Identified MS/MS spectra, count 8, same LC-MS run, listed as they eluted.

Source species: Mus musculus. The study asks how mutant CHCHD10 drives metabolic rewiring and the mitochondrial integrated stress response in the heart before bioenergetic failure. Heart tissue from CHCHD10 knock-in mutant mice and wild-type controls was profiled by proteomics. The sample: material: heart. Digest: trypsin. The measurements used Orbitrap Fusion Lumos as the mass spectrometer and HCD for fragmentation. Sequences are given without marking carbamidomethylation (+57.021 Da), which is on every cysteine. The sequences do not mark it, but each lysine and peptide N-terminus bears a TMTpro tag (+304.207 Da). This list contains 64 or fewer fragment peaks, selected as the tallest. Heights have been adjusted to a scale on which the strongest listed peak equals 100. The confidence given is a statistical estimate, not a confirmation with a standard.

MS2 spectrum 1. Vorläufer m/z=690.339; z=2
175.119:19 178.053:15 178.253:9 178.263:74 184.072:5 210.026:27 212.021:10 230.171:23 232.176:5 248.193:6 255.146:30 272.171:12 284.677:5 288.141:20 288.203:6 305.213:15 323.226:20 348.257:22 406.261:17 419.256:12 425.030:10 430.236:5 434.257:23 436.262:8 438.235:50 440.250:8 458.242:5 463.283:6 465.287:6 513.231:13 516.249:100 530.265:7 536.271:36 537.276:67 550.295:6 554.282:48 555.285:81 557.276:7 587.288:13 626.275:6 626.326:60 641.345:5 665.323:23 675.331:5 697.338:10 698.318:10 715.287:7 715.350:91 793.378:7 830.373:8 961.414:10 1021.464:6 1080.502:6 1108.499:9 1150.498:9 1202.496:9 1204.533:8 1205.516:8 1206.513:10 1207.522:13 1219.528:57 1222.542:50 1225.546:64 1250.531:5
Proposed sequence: NMDQGGGGSPR
Certainty: 99%
Other candidates: nothing close
Mods: only the fixed ones
Elemental formula: C48[13C]7H91N17[15N]2O20S
Theoretical neutral mass: 1378.6584 Da
From protein: Ubiquitin carboxyl-terminal hydrolase 24 (Usp24, B1AY13)
Organism: Mus musculus
Interpreted peaks: 175.119 = y1; 255.146 = y2-NH3; 272.171 = y2; 305.213 = intact tag; 419.256 = b1; 530.265 = y6; 550.295 = b2; 587.288 = y7; 665.323 = b3; 697.338 = y8-H2O; 698.318 = y8-NH3; 715.350 = y8; 793.378 = b4; 830.373 = y9; 961.414 = y10; 1021.464 = b8; 1080.502 = a9; 1108.499 = b9

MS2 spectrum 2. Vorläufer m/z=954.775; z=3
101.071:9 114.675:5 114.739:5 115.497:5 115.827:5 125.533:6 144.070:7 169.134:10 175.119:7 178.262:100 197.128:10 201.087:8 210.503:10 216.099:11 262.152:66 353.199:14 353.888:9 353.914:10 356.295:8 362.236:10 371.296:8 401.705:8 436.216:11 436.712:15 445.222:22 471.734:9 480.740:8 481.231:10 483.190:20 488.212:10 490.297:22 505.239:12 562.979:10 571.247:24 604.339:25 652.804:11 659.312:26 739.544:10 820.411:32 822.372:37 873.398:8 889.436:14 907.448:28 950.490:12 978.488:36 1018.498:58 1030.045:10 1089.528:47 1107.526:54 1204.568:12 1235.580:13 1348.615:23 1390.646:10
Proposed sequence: GQNTDSAEQSQGSDAPVYAM(ox)QDSR
Certainty: 90%
Other candidates: nothing close
Mods: oxidation on M20
Elemental formula: C108[13C]7H181N33[15N]2O48S
Theoretical neutral mass: 2861.2694 Da
From protein: Xin actin-binding repeat-containing protein 1 (Xirp1, O70373)
Organism: Mus musculus
Interpreted peaks: 101.071 = imm(Q); 175.119 = y1; 262.152 = y2; 362.236 = b1; 488.212 = y4-NH3; 490.297 = b2; 505.239 = y4; 604.339 = b3; 659.312 = y6-CH4SO; 820.411 = b5; 822.372 = y7-CH4SO; 889.436 = b6-H2O; 907.448 = b6; 950.490 = a7; 978.488 = b7; 1018.498 = y9-CH4SO; 1089.528 = b8-H2O; 1107.526 = b8; 1204.568 = y11-CH4SO; 1235.580 = b9; 1348.615 = y13-CH4SO

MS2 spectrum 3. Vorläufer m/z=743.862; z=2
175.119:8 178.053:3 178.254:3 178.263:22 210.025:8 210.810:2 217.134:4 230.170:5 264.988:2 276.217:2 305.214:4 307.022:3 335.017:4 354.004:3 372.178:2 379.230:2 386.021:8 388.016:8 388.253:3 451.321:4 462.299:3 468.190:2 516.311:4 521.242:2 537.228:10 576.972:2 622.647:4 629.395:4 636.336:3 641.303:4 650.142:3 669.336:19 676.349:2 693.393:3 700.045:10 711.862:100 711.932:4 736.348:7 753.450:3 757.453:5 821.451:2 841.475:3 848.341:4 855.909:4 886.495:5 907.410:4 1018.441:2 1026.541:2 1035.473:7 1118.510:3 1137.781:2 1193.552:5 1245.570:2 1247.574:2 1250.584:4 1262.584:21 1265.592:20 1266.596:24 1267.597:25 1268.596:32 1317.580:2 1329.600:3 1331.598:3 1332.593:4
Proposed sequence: M(ox)QLQEACMR
Certainty: 90%
Other candidates: nothing close
Mods: oxidation on M1
Elemental formula: C53[13C]7H104N16[15N]2O19S3
Theoretical neutral mass: 1485.7063 Da
From protein: Tripartite motif-containing protein 72 (Trim72, Q1XH17)
Organism: Mus musculus
Interpreted peaks: 175.119 = y1; 305.214 = intact tag; 516.311 = b2-CH4SO; 537.228 = y4; 629.395 = b3-CH4SO; 693.393 = b3; 711.862 = precursor-CH4SO^2; 757.453 = b4-CH4SO; 821.451 = b4; 886.495 = b5-CH4SO; 907.410 = y7; 1018.441 = y8-NH3; 1035.473 = y8

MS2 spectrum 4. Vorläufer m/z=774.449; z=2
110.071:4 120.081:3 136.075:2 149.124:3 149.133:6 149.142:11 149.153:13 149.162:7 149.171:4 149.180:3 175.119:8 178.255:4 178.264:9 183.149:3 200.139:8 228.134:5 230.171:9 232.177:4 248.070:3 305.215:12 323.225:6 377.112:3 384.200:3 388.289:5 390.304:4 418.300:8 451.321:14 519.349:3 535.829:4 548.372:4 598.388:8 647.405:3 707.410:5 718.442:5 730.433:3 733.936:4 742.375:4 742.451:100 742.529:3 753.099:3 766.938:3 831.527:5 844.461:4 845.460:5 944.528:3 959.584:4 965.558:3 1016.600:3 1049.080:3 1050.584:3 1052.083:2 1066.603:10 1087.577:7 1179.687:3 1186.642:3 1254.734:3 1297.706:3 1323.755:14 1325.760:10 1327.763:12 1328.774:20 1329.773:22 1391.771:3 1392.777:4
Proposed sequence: LTQALQGPLM(ox)R
Certainty: 90%
Other candidates: nothing close
Mods: oxidation on M10
Elemental formula: C61[13C]7H119N17[15N]2O19S
Theoretical neutral mass: 1546.8826 Da
From protein: Malonyl-CoA decarboxylase, mitochondrial (Mlycd, Q99J39)
Organism: Mus musculus
Interpreted peaks: 175.119 = y1; 305.215 = intact tag; 390.304 = a1; 418.300 = b1; 519.349 = b2; 647.405 = b3; 718.442 = b4; 742.451 = precursor-CH4SO^2; 831.527 = b5; 959.584 = b6; 965.558 = y9-CH4SO; 1016.600 = b7; 1066.603 = y10-CH4SO

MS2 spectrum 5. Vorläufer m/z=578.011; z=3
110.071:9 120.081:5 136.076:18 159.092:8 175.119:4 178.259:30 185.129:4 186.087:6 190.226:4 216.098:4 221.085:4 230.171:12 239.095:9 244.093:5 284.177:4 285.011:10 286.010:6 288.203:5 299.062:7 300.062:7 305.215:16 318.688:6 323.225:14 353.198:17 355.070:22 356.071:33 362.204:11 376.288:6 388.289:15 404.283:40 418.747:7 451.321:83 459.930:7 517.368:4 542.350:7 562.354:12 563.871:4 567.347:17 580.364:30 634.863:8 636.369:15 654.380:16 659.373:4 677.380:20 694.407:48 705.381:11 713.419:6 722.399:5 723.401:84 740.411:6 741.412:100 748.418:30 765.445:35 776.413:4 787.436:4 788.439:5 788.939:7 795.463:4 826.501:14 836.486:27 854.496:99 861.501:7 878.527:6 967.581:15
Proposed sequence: VYSSLLANEK
Certainty: 99%
Other candidates: nothing close
Mods: only the fixed ones
Elemental formula: C66[13C]14H132N14[15N]4O23
Theoretical neutral mass: 1731.0064 Da
From protein: Ubiquitin-protein ligase E3A (Ube3a, O08759)
Organism: Mus musculus
Interpreted peaks: 136.076 = imm(Y); 185.129 = int LA; 186.087 = int AN; 216.098 = int NE-CO; 244.093 = int NE; 305.215 = intact tag; 376.288 = a1; 404.283 = b1; 451.321 = y1; 562.354 = y2-H2O; 567.347 = b2; 580.364 = y2; 636.369 = b3-H2O; 654.380 = b3; 677.380 = y3-NH3; 694.407 = y3; 713.419 = a4; 723.401 = b4-H2O; 741.412 = b4; 748.418 = y4-NH3; 765.445 = y4; 826.501 = a5; 836.486 = b5-H2O; 854.496 = b5; 861.501 = y5-NH3; 878.527 = y5; 967.581 = b6

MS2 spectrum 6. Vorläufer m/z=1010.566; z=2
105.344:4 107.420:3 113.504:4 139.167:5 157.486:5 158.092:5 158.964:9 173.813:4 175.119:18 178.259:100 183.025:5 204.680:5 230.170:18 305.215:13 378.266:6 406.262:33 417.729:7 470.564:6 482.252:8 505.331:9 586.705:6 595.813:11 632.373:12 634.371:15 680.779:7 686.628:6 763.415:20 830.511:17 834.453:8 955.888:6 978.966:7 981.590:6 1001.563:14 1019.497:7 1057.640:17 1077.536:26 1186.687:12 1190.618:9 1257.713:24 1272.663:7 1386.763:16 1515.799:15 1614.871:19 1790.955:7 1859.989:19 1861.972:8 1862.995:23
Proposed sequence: TVEEAENIVVTTGVVR
Certainty: 99%
Other candidates: nothing close
Mods: only the fixed ones
Elemental formula: C81[13C]7H151N21[15N]2O30
Theoretical neutral mass: 2019.1173 Da
From protein: Gamma-synuclein (Sncg, Q9Z0F7)
Organism: Mus musculus
Interpreted peaks: 158.092 = y1-NH3; 175.119 = y1; 305.215 = intact tag; 378.266 = a1; 406.262 = b1; 505.331 = b2; 632.373 = y6; 634.371 = b3; 763.415 = b4; 830.511 = y8; 834.453 = b5; 1001.563 = precursor-H2O^2; 1057.640 = y10; 1077.536 = b7; 1186.687 = y11; 1190.618 = b8; 1257.713 = y12; 1272.663 = b9-NH3; 1386.763 = y13; 1515.799 = y14; 1614.871 = y15

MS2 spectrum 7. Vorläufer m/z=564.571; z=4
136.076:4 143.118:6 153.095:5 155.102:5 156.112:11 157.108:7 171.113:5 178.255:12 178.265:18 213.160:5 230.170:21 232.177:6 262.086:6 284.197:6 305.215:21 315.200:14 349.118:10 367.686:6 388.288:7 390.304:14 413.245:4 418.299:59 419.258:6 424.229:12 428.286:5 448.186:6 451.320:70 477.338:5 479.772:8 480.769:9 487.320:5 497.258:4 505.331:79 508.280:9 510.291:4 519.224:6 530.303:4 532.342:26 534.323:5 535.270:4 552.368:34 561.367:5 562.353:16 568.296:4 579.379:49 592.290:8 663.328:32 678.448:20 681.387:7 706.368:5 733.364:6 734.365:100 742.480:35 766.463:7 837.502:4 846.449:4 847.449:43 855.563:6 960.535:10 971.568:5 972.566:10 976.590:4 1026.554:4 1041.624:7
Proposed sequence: DDGAAILVAVSNM(ox)VQK
Certainty: 99%
Other candidates: nothing close
Mods: oxidation on M13
Elemental formula: C85[13C]14H169N21[15N]4O31S
Theoretical neutral mass: 2254.2488 Da
From protein: NADH-ubiquinone oxidoreductase 75 kDa subunit, mitochondrial (Ndufs1, Q91VD9)
Organism: Mus musculus
Interpreted peaks: 284.197 = int LVA; 305.215 = intact tag; 349.118 = int SNM(ox); 413.245 = y4^2; 448.186 = int VSNM(ox); 451.320 = y1; 535.270 = b2; 561.367 = y2-H2O; 562.353 = y2-NH3; 579.379 = y2; 592.290 = b3; 663.328 = b4; 678.448 = y3; 706.368 = a5; 734.365 = b5; 847.449 = b6; 960.535 = b7; 1026.554 = y6

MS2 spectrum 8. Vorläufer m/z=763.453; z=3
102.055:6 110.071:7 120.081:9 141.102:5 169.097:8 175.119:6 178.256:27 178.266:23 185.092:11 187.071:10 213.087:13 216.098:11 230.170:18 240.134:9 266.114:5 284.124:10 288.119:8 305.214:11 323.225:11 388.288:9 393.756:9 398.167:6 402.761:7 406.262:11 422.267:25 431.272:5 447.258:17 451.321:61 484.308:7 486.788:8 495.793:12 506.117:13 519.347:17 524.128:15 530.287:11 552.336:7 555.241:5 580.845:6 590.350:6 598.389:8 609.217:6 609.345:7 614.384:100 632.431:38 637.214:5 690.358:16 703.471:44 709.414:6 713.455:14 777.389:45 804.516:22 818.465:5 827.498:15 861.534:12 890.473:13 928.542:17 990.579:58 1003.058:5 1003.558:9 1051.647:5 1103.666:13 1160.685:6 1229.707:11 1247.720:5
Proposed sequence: TILATGELGSLTNVYK
Certainty: 99%
Other candidates: nothing close
Mods: only the fixed ones
Elemental formula: C91[13C]14H176N20[15N]4O31
Theoretical neutral mass: 2287.3284 Da
From protein: Deoxyribose-phosphate aldolase (Dera, Q91YP3)
Organism: Mus musculus
Interpreted peaks: 102.055 = imm(E); 187.071 = int GE; 216.098 = int TN; 288.119 = int TGE; 305.214 = intact tag; 406.262 = b1; 451.321 = y1; 519.347 = b2; 614.384 = y2; 632.431 = b3; 703.471 = b4; 713.455 = y3; 804.516 = b5; 827.498 = y4; 861.534 = b6; 928.542 = y5; 990.579 = b7; 1103.666 = b8; 1160.685 = b9; 1229.707 = b10-H2O; 1247.720 = b10